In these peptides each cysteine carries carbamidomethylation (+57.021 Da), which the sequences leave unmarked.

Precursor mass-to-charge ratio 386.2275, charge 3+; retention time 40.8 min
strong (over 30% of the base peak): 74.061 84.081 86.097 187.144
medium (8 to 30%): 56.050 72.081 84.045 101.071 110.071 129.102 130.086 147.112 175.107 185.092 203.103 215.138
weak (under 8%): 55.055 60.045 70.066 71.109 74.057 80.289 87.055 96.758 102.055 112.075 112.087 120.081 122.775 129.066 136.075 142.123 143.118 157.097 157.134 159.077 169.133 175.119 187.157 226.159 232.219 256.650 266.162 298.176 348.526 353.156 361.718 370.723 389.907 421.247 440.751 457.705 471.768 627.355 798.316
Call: TLTTLTNHKK
Assignment confidence: almost certain
Modifications: none; Monoisotopic mass: 1155.6612 Da; Error: -0.4 ppm; Intensity explained: 75%; Bonds covered: 5 of 9; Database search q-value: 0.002; Observed mass: 1155.661 Da; Order taken from the database: T1-L2, T6-K9
Peak identities:
187.144	a(2)
86.097	Imm-L/I
74.061	y(1) 2+
84.081	Imm-K-NH3
129.102	y(1)-H2O
130.086	y(1)-NH3
110.071	Imm-H
147.112	y(1)
175.107	internal TT-CO
203.103	internal TT
215.138	b(2)
185.092	internal TT-H2O
370.723	y(6) 2+
266.162	internal HK
421.247	y(7) 2+
627.355	y(5)
298.176	b(3)-H2O
471.768	y(8) 2+
353.156	internal TNH
87.055	Imm-N
361.718	y(6)-H2O 2+

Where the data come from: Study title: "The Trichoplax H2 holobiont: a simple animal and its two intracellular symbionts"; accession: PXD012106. Taxon: Trichoplax sp. H2. The sample: material: whole animals. Protease: trypsin. MS2 spectra: HCD, acquired on Q Exactive.